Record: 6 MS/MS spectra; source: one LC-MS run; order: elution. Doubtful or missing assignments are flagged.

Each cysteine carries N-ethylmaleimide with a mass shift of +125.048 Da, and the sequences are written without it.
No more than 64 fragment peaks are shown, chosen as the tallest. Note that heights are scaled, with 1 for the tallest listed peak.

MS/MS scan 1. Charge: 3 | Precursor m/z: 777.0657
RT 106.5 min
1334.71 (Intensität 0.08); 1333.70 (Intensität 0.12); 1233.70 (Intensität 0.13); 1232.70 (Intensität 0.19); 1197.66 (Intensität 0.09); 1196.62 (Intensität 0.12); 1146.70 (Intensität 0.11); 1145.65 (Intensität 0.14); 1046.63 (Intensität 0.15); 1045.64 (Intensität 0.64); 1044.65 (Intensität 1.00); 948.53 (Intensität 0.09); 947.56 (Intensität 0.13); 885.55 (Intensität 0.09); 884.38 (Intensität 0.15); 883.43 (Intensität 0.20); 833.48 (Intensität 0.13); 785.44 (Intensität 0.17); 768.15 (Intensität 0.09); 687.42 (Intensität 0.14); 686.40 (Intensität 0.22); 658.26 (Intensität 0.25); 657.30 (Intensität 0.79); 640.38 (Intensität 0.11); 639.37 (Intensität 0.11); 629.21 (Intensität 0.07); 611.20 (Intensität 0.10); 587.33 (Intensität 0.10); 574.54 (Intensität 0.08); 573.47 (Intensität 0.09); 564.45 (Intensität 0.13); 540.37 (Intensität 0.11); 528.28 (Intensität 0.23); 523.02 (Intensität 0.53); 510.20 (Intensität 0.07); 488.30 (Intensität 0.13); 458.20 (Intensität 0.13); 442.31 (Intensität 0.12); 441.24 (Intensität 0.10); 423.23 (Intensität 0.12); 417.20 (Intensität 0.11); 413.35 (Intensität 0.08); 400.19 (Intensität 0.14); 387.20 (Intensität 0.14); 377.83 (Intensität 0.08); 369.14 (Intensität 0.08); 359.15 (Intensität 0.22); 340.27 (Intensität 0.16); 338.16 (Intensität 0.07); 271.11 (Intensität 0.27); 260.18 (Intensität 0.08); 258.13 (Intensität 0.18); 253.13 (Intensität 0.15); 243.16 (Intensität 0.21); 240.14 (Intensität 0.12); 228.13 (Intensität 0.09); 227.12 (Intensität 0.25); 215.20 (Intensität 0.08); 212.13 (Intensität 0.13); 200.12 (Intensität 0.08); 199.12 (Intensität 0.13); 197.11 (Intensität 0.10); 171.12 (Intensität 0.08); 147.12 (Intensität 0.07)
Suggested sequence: [+42.0106]-VEEQEPELTSTPNFVVEVIK [85%]; or something else [15%]
Modifications: acetylation on the N-terminus | Calculated monoisotopic mass: 2328.1737 Da | Precursor neutral mass: 2328.175 Da
Peak annotations:
1334.71 (Intensität 0.08) y12+i; 1333.70 (Intensität 0.12) y12; 1233.70 (Intensität 0.13) y11+i; 1232.70 (Intensität 0.19) y11; 1197.66 (Intensität 0.09) ?; 1196.62 (Intensität 0.12) ?; 1146.70 (Intensität 0.11) y10+i; 1145.65 (Intensität 0.14) y10; 1046.63 (Intensität 0.15) ?; 1045.64 (Intensität 0.64) y9+i; 1044.65 (Intensität 1.00) y9; 948.53 (Intensität 0.09) y8+i; 947.56 (Intensität 0.13) y8; 885.55 (Intensität 0.09) ?; 884.38 (Intensität 0.15) ?; 883.43 (Intensität 0.20) b7; 833.48 (Intensität 0.13) y7; 785.44 (Intensität 0.17) ?; 768.15 (Intensität 0.09) ?; 687.42 (Intensität 0.14) ?; 686.40 (Intensität 0.22) y6; 658.26 (Intensität 0.25) b5+i; 657.30 (Intensität 0.79) b5; 640.38 (Intensität 0.11) ?; 639.37 (Intensität 0.11) b5-18; 629.21 (Intensität 0.07) a5; 611.20 (Intensität 0.10) ?; 587.33 (Intensität 0.10) y5; 574.54 (Intensität 0.08) ?; 573.47 (Intensität 0.09) y10(2+); 564.45 (Intensität 0.13) y10-18(2+); 540.37 (Intensität 0.11) ?; 528.28 (Intensität 0.23) b4; 523.02 (Intensität 0.53) y9(2+); 510.20 (Intensität 0.07) b4-18; 488.30 (Intensität 0.13) y4; 458.20 (Intensität 0.13) ?; 442.31 (Intensität 0.12) b7(2+); 441.24 (Intensität 0.10) ?; 423.23 (Intensität 0.12) ?; 417.20 (Intensität 0.11) ?; 413.35 (Intensität 0.08) ?; 400.19 (Intensität 0.14) b3; 387.20 (Intensität 0.14) ?; 377.83 (Intensität 0.08) b6(2+); 369.14 (Intensität 0.08) ?; 359.15 (Intensität 0.22) y3; 340.27 (Intensität 0.16) ?; 338.16 (Intensität 0.07) ?; 271.11 (Intensität 0.27) b2; 260.18 (Intensität 0.08) y2; 258.13 (Intensität 0.18) ?; 253.13 (Intensität 0.15) b2-18; 243.16 (Intensität 0.21) a2 or y2-17; 240.14 (Intensität 0.12) ?; 228.13 (Intensität 0.09) ?; 227.12 (Intensität 0.25) ?; 215.20 (Intensität 0.08) ?; 212.13 (Intensität 0.13) ?; 200.12 (Intensität 0.08) ?; 199.12 (Intensität 0.13) ?; 197.11 (Intensität 0.10) ?; 171.12 (Intensität 0.08) ?; 147.12 (Intensität 0.07) y1

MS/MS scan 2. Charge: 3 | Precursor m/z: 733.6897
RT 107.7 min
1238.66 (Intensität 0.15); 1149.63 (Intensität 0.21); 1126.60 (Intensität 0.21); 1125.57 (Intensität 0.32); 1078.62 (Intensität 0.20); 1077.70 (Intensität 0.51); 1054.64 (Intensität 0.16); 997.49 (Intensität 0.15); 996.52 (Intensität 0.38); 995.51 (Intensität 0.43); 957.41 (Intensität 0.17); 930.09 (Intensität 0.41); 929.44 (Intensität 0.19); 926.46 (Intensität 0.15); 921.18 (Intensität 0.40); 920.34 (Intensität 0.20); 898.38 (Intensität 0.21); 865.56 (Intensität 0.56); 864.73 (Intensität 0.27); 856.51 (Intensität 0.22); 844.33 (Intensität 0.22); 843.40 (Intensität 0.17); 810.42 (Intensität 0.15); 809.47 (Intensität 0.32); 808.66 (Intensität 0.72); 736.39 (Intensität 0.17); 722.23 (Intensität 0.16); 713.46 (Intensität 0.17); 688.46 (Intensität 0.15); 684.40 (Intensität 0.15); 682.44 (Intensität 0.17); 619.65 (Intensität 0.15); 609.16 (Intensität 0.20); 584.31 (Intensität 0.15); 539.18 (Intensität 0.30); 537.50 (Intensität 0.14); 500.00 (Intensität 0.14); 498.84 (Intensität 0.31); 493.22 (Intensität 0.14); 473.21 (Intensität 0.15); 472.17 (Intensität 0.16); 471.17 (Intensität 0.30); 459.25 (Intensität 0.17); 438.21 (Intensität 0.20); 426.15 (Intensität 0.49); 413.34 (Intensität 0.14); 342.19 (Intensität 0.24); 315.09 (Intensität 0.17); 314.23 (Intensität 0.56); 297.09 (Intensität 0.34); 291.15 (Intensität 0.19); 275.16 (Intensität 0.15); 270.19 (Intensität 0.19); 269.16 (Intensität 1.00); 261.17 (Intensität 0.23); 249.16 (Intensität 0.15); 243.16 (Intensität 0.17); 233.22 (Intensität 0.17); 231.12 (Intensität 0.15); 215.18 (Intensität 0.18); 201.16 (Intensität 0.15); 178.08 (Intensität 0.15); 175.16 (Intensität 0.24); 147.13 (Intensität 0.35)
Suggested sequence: CLELFTELAEDKEN[+0.9840]YKK [95%]
Modifications: deamidation on N14 | Calculated monoisotopic mass: 2198.0453 Da | Precursor neutral mass: 2198.047 Da
Peak annotations:
1238.66 (Intensität 0.15) y10; 1149.63 (Intensität 0.21) ?; 1126.60 (Intensität 0.21) y9+i; 1125.57 (Intensität 0.32) y9; 1078.62 (Intensität 0.20) ?; 1077.70 (Intensität 0.51) ?; 1054.64 (Intensität 0.16) y8; 997.49 (Intensität 0.15) ?; 996.52 (Intensität 0.38) ?; 995.51 (Intensität 0.43) ?; 957.41 (Intensität 0.17) ?; 930.09 (Intensität 0.41) ?; 929.44 (Intensität 0.19) y15(2+); 926.46 (Intensität 0.15) ?; 921.18 (Intensität 0.40) ?; 920.34 (Intensität 0.20) ?; 898.38 (Intensität 0.21) ?; 865.56 (Intensität 0.56) ?; 864.73 (Intensität 0.27) ?; 856.51 (Intensität 0.22) ?; 844.33 (Intensität 0.22) ?; 843.40 (Intensität 0.17) ?; 810.42 (Intensität 0.15) ?; 809.47 (Intensität 0.32) ?; 808.66 (Intensität 0.72) y13(2+); 736.39 (Intensität 0.17) ?; 722.23 (Intensität 0.16) ?; 713.46 (Intensität 0.17) ?; 688.46 (Intensität 0.15) ?; 684.40 (Intensität 0.15) y11(2+); 682.44 (Intensität 0.17) y5; 619.65 (Intensität 0.15) ?; 609.16 (Intensität 0.20) ?; 584.31 (Intensität 0.15) b4; 539.18 (Intensität 0.30) ?; 537.50 (Intensität 0.14) ?; 500.00 (Intensität 0.14) ?; 498.84 (Intensität 0.31) ?; 493.22 (Intensität 0.14) ?; 473.21 (Intensität 0.15) ?; 472.17 (Intensität 0.16) ?; 471.17 (Intensität 0.30) b3; 459.25 (Intensität 0.17) ?; 438.21 (Intensität 0.20) y3; 426.15 (Intensität 0.49) ?; 413.34 (Intensität 0.14) ?; 342.19 (Intensität 0.24) b2; 315.09 (Intensität 0.17) ?; 314.23 (Intensität 0.56) a2; 297.09 (Intensität 0.34) ?; 291.15 (Intensität 0.19) ?; 275.16 (Intensität 0.15) y2; 270.19 (Intensität 0.19) ?; 269.16 (Intensität 1.00) ?; 261.17 (Intensität 0.23) ?; 249.16 (Intensität 0.15) ?; 243.16 (Intensität 0.17) ?; 233.22 (Intensität 0.17) ?; 231.12 (Intensität 0.15) ?; 215.18 (Intensität 0.18) ?; 201.16 (Intensität 0.15) a1; 178.08 (Intensität 0.15) ?; 175.16 (Intensität 0.24) ?; 147.13 (Intensität 0.35) y1

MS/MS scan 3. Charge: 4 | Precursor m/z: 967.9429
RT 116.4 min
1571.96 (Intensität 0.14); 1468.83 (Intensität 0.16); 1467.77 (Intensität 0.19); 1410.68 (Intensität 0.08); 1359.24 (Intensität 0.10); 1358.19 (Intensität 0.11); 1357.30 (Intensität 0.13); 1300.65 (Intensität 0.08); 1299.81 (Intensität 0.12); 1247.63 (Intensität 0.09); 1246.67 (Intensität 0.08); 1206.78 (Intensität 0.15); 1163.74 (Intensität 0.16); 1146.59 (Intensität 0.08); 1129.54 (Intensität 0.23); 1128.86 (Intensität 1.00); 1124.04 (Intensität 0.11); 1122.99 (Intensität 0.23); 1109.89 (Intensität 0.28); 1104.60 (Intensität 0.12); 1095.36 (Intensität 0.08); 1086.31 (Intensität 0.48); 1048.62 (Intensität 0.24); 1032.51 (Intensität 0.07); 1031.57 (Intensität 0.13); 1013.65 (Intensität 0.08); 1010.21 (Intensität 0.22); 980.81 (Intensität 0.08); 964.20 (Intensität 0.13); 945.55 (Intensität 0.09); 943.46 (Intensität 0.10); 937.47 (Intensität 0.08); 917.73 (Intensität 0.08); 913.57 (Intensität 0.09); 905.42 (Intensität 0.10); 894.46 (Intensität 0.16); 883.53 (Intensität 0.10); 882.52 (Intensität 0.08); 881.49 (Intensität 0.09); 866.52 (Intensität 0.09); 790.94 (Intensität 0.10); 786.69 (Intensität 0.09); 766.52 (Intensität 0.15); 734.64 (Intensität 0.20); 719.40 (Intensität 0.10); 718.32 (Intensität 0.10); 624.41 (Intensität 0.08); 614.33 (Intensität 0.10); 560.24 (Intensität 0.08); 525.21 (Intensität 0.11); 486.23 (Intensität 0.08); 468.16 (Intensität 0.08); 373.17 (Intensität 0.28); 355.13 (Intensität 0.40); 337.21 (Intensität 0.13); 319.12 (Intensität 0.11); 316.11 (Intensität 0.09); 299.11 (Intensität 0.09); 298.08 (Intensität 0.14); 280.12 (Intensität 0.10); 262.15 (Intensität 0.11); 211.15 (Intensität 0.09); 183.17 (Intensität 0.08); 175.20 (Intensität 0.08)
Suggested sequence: [+42.0106]-EGSGIGAIDSNLDWSHNFTNMLGYTDHQFTELTR [75%]; or something else [25%]
Precursor neutral mass: 3867.742 Da
Peak annotations:
1571.96 (Intensität 0.14) y26(2+); 1468.83 (Intensität 0.16) y12+i; 1467.77 (Intensität 0.19) y12; 1410.68 (Intensität 0.08) y11; 1359.24 (Intensität 0.10) ?; 1358.19 (Intensität 0.11) ?; 1357.30 (Intensität 0.13) y22(2+); 1300.65 (Intensität 0.08) ?; 1299.81 (Intensität 0.12) y21(2+); 1247.63 (Intensität 0.09) y10; 1246.67 (Intensität 0.08) ?; 1206.78 (Intensität 0.15) y20(2+); 1163.74 (Intensität 0.16) ?; 1146.59 (Intensität 0.08) y9; 1129.54 (Intensität 0.23) y9-17; 1128.86 (Intensität 1.00) y29(3+); 1124.04 (Intensität 0.11) ?; 1122.99 (Intensität 0.23) ?; 1109.89 (Intensität 0.28) y28(3+); 1104.60 (Intensität 0.12) ?; 1095.36 (Intensität 0.08) ?; 1086.31 (Intensität 0.48) y27(3+); 1048.62 (Intensität 0.24) ?; 1032.51 (Intensität 0.07) y8+i; 1031.57 (Intensität 0.13) y8; 1013.65 (Intensität 0.08) ?; 1010.21 (Intensität 0.22) ?; 980.81 (Intensität 0.08) y24(3+); 964.20 (Intensität 0.13) ?; 945.55 (Intensität 0.09) ?; 943.46 (Intensität 0.10) ?; 937.47 (Intensität 0.08) ?; 917.73 (Intensität 0.08) ?; 913.57 (Intensität 0.09) y15(2+); 905.42 (Intensität 0.10) y22(3+); 894.46 (Intensität 0.16) y7; 883.53 (Intensität 0.10) ?; 882.52 (Intensität 0.08) ?; 881.49 (Intensität 0.09) ?; 866.52 (Intensität 0.09) ?; 790.94 (Intensität 0.10) y13(2+); 786.69 (Intensität 0.09) ?; 766.52 (Intensität 0.15) y6; 734.64 (Intensität 0.20) y12(2+); 719.40 (Intensität 0.10) ?; 718.32 (Intensität 0.10) ?; 624.41 (Intensität 0.08) y10(2+); 614.33 (Intensität 0.10) b7; 560.24 (Intensität 0.08) ?; 525.21 (Intensität 0.11) b6-18; 486.23 (Intensität 0.08) b5; 468.16 (Intensität 0.08) b5-18; 373.17 (Intensität 0.28) b4; 355.13 (Intensität 0.40) b4-18; 337.21 (Intensität 0.13) ?; 319.12 (Intensität 0.11) ?; 316.11 (Intensität 0.09) b3; 299.11 (Intensität 0.09) ?; 298.08 (Intensität 0.14) b3-18; 280.12 (Intensität 0.10) ?; 262.15 (Intensität 0.11) ?; 211.15 (Intensität 0.09) b2-18; 183.17 (Intensität 0.08) ?; 175.20 (Intensität 0.08) y1

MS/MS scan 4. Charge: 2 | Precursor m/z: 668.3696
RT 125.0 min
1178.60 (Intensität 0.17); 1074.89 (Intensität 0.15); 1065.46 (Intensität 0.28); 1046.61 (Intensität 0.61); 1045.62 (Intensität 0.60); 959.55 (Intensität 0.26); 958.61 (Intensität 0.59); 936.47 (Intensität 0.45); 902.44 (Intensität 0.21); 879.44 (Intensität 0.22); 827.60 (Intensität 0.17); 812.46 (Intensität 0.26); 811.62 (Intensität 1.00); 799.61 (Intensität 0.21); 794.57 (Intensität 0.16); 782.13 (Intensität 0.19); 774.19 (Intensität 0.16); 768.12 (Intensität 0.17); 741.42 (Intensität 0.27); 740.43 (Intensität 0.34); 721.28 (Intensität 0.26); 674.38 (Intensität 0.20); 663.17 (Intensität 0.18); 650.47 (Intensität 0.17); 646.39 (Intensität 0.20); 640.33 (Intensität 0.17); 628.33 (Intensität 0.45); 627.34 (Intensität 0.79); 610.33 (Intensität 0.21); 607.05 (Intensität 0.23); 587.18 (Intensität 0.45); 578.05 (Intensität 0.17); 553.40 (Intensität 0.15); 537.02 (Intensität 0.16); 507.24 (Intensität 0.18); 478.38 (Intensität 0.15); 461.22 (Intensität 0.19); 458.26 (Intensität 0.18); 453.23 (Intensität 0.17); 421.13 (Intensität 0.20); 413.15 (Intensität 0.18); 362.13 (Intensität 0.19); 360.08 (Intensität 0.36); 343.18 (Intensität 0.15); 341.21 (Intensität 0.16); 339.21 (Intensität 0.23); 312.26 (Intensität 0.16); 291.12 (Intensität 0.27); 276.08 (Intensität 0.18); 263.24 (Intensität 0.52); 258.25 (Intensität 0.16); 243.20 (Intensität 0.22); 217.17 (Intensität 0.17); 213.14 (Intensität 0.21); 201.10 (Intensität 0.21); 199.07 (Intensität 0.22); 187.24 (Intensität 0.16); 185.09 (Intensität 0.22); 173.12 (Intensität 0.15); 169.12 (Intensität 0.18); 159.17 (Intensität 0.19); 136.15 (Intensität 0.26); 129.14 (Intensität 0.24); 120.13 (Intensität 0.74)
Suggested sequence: [+42.0106]-TFSFAIPLIER [75%]; or something else [25%]
Precursor neutral mass: 1334.725 Da
Peak annotations:
1178.60 (Intensität 0.17) ?; 1074.89 (Intensität 0.15) ?; 1065.46 (Intensität 0.28) ?; 1046.61 (Intensität 0.61) ?; 1045.62 (Intensität 0.60) y9; 959.55 (Intensität 0.26) y8+i; 958.61 (Intensität 0.59) y8; 936.47 (Intensität 0.45) ?; 902.44 (Intensität 0.21) ?; 879.44 (Intensität 0.22) ?; 827.60 (Intensität 0.17) ?; 812.46 (Intensität 0.26) y7+i; 811.62 (Intensität 1.00) y7; 799.61 (Intensität 0.21) ?; 794.57 (Intensität 0.16) ?; 782.13 (Intensität 0.19) ?; 774.19 (Intensität 0.16) ?; 768.12 (Intensität 0.17) ?; 741.42 (Intensität 0.27) ?; 740.43 (Intensität 0.34) y6; 721.28 (Intensität 0.26) ?; 674.38 (Intensität 0.20) ?; 663.17 (Intensität 0.18) ?; 650.47 (Intensität 0.17) ?; 646.39 (Intensität 0.20) ?; 640.33 (Intensität 0.17) ?; 628.33 (Intensität 0.45) ?; 627.34 (Intensität 0.79) y5; 610.33 (Intensität 0.21) y5-17; 607.05 (Intensität 0.23) ?; 587.18 (Intensität 0.45) ?; 578.05 (Intensität 0.17) ?; 553.40 (Intensität 0.15) ?; 537.02 (Intensität 0.16) ?; 507.24 (Intensität 0.18) b4-18; 478.38 (Intensität 0.15) ?; 461.22 (Intensität 0.19) ?; 458.26 (Intensität 0.18) ?; 453.23 (Intensität 0.17) ?; 421.13 (Intensität 0.20) ?; 413.15 (Intensität 0.18) ?; 362.13 (Intensität 0.19) ?; 360.08 (Intensität 0.36) b3-18; 343.18 (Intensität 0.15) ?; 341.21 (Intensität 0.16) ?; 339.21 (Intensität 0.23) ?; 312.26 (Intensität 0.16) ?; 291.12 (Intensität 0.27) b2; 276.08 (Intensität 0.18) ?; 263.24 (Intensität 0.52) a2; 258.25 (Intensität 0.16) ?; 243.20 (Intensität 0.22) ?; 217.17 (Intensität 0.17) ?; 213.14 (Intensität 0.21) ?; 201.10 (Intensität 0.21) ?; 199.07 (Intensität 0.22) ?; 187.24 (Intensität 0.16) ?; 185.09 (Intensität 0.22) ?; 173.12 (Intensität 0.15) ?; 169.12 (Intensität 0.18) ?; 159.17 (Intensität 0.19) ?; 136.15 (Intensität 0.26) ?; 129.14 (Intensität 0.24) ?; 120.13 (Intensität 0.74) imm. F

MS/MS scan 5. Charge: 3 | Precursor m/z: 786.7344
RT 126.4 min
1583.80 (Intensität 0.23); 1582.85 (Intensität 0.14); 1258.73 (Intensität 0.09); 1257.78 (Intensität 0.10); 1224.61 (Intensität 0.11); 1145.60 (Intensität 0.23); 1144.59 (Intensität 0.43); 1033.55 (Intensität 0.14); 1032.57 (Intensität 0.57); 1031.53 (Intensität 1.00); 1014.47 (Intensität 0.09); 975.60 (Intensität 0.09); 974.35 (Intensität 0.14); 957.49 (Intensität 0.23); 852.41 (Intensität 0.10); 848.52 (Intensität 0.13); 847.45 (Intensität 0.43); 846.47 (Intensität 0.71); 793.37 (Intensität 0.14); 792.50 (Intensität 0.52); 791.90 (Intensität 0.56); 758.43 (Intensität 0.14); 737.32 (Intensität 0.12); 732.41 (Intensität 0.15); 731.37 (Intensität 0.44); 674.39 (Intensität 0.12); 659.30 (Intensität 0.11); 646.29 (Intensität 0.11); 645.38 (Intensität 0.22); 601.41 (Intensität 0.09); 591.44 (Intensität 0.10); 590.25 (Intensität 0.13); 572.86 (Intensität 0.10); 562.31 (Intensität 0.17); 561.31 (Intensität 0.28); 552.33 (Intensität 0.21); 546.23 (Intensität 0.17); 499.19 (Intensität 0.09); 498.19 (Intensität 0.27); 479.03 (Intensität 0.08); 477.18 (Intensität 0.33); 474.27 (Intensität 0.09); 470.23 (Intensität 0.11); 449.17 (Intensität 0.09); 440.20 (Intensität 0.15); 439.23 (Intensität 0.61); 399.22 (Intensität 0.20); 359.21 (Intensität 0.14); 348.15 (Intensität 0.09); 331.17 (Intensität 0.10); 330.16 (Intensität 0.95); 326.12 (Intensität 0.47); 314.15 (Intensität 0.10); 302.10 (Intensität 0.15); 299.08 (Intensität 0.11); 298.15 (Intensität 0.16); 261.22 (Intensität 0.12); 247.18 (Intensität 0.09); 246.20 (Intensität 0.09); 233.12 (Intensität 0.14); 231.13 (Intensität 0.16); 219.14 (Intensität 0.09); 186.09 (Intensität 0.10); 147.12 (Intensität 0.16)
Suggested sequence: DDVFLSVPCILGQN[+0.9840]GISDLVK [98%]
Modifications: deamidation on N14 | Calculated monoisotopic mass: 2357.1825 Da | Precursor neutral mass: 2357.181 Da
Peak annotations:
1583.80 (Intensität 0.23) ?; 1582.85 (Intensität 0.14) y14; 1258.73 (Intensität 0.09) y12+i; 1257.78 (Intensität 0.10) y12; 1224.61 (Intensität 0.11) ?; 1145.60 (Intensität 0.23) y11+i; 1144.59 (Intensität 0.43) y11; 1033.55 (Intensität 0.14) ?; 1032.57 (Intensität 0.57) y10+i; 1031.53 (Intensität 1.00) y10; 1014.47 (Intensität 0.09) y10-17; 975.60 (Intensität 0.09) ?; 974.35 (Intensität 0.14) ?; 957.49 (Intensität 0.23) y9-17; 852.41 (Intensität 0.10) ?; 848.52 (Intensität 0.13) ?; 847.45 (Intensität 0.43) y8+i; 846.47 (Intensität 0.71) y8; 793.37 (Intensität 0.14) ?; 792.50 (Intensität 0.52) ?; 791.90 (Intensität 0.56) y14(2+); 758.43 (Intensität 0.14) b7-18; 737.32 (Intensität 0.12) ?; 732.41 (Intensität 0.15) y7+i; 731.37 (Intensität 0.44) y7; 674.39 (Intensität 0.12) y6; 659.30 (Intensität 0.11) b6-18; 646.29 (Intensität 0.11) ?; 645.38 (Intensität 0.22) ?; 601.41 (Intensität 0.09) ?; 591.44 (Intensität 0.10) ?; 590.25 (Intensität 0.13) b5; 572.86 (Intensität 0.10) y11(2+); 562.31 (Intensität 0.17) ?; 561.31 (Intensität 0.28) y5; 552.33 (Intensität 0.21) ?; 546.23 (Intensität 0.17) ?; 499.19 (Intensität 0.09) ?; 498.19 (Intensität 0.27) ?; 479.03 (Intensität 0.08) ?; 477.18 (Intensität 0.33) b4; 474.27 (Intensität 0.09) y4; 470.23 (Intensität 0.11) ?; 449.17 (Intensität 0.09) a4; 440.20 (Intensität 0.15) ?; 439.23 (Intensität 0.61) ?; 399.22 (Intensität 0.20) ?; 359.21 (Intensität 0.14) y3; 348.15 (Intensität 0.09) ?; 331.17 (Intensität 0.10) ?; 330.16 (Intensität 0.95) b3; 326.12 (Intensität 0.47) ?; 314.15 (Intensität 0.10) ?; 302.10 (Intensität 0.15) a3; 299.08 (Intensität 0.11) ?; 298.15 (Intensität 0.16) ?; 261.22 (Intensität 0.12) ?; 247.18 (Intensität 0.09) ?; 246.20 (Intensität 0.09) y2; 233.12 (Intensität 0.14) ?; 231.13 (Intensität 0.16) b2; 219.14 (Intensität 0.09) ?; 186.09 (Intensität 0.10) ?; 147.12 (Intensität 0.16) y1

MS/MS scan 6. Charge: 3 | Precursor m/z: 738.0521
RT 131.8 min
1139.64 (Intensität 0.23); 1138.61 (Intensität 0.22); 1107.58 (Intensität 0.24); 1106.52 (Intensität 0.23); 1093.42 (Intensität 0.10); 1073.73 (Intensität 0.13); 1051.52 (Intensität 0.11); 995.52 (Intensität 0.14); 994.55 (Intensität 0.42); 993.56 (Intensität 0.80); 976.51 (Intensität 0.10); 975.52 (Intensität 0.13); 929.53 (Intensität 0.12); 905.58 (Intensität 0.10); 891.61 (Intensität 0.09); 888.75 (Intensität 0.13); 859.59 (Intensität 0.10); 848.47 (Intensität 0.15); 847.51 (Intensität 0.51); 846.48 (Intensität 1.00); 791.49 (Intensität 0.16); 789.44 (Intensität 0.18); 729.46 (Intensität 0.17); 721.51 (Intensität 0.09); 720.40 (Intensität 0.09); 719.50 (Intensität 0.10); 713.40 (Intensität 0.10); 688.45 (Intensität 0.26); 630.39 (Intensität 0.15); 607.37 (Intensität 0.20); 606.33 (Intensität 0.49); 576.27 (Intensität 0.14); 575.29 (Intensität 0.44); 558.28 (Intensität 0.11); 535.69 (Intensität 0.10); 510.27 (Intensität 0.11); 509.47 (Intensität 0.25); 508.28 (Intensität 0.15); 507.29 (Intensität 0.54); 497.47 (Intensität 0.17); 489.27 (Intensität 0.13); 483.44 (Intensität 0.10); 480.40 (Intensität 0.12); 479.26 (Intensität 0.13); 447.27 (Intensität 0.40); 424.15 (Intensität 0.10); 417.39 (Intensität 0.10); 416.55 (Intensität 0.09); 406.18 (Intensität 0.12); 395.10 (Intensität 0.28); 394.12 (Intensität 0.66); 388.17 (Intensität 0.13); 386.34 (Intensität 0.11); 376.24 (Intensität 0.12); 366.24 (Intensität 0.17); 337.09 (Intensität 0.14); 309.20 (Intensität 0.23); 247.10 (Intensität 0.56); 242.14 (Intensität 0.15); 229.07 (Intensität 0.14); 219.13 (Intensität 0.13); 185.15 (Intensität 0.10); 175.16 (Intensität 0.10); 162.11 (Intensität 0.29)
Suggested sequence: [+42.0106]-FGFIVIDGSGALFGTLQGNTR [85%]; or something else [15%]
Modifications: acetylation on the N-terminus | Calculated monoisotopic mass: 2211.1324 Da | Precursor neutral mass: 2211.134 Da
Peak annotations:
1139.64 (Intensität 0.23) ?; 1138.61 (Intensität 0.22) ?; 1107.58 (Intensität 0.24) ?; 1106.52 (Intensität 0.23) b11 or y10; 1093.42 (Intensität 0.10) ?; 1073.73 (Intensität 0.13) ?; 1051.52 (Intensität 0.11) ?; 995.52 (Intensität 0.14) ?; 994.55 (Intensität 0.42) y9+i; 993.56 (Intensität 0.80) y9; 976.51 (Intensität 0.10) ?; 975.52 (Intensität 0.13) y9-18; 929.53 (Intensität 0.12) ?; 905.58 (Intensität 0.10) ?; 891.61 (Intensität 0.09) b8; 888.75 (Intensität 0.13) ?; 859.59 (Intensität 0.10) ?; 848.47 (Intensität 0.15) ?; 847.51 (Intensität 0.51) y8+i; 846.48 (Intensität 1.00) y8; 791.49 (Intensität 0.16) ?; 789.44 (Intensität 0.18) y7; 729.46 (Intensität 0.17) ?; 721.51 (Intensität 0.09) ?; 720.40 (Intensität 0.09) ?; 719.50 (Intensität 0.10) b6; 713.40 (Intensität 0.10) ?; 688.45 (Intensität 0.26) y6; 630.39 (Intensität 0.15) ?; 607.37 (Intensität 0.20) b5+i; 606.33 (Intensität 0.49) b5; 576.27 (Intensität 0.14) y5+i; 575.29 (Intensität 0.44) y5; 558.28 (Intensität 0.11) y5-17; 535.69 (Intensität 0.10) ?; 510.27 (Intensität 0.11) ?; 509.47 (Intensität 0.25) b10-18(2+); 508.28 (Intensität 0.15) b4+i; 507.29 (Intensität 0.54) b4; 497.47 (Intensität 0.17) y9(2+); 489.27 (Intensität 0.13) b4-18; 483.44 (Intensität 0.10) ?; 480.40 (Intensität 0.12) ?; 479.26 (Intensität 0.13) a4; 447.27 (Intensität 0.40) y4; 424.15 (Intensität 0.10) ?; 417.39 (Intensität 0.10) ?; 416.55 (Intensität 0.09) ?; 406.18 (Intensität 0.12) ?; 395.10 (Intensität 0.28) ?; 394.12 (Intensität 0.66) b3; 388.17 (Intensität 0.13) ?; 386.34 (Intensität 0.11) ?; 376.24 (Intensität 0.12) ?; 366.24 (Intensität 0.17) a3; 337.09 (Intensität 0.14) ?; 309.20 (Intensität 0.23) ?; 247.10 (Intensität 0.56) b2; 242.14 (Intensität 0.15) ?; 229.07 (Intensität 0.14) b2-18; 219.13 (Intensität 0.13) a2; 185.15 (Intensität 0.10) ?; 175.16 (Intensität 0.10) y1; 162.11 (Intensität 0.29) a1

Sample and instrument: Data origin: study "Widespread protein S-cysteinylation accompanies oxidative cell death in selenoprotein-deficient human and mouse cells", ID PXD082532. Species in the dataset: Homo sapiens and Mus musculus. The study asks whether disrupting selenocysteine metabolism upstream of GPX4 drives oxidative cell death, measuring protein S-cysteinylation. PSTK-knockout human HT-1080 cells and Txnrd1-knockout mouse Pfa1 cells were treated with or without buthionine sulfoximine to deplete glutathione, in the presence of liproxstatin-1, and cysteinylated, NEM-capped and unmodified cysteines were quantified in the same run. Conditions of this sample: extract: in-gel tryptic digest. The peptides result from digestion with trypsin. MS instrument: Orbitrap Fusion Lumos | fragmentation: HCD. Fragment m/z values are accurate only to about 0.5.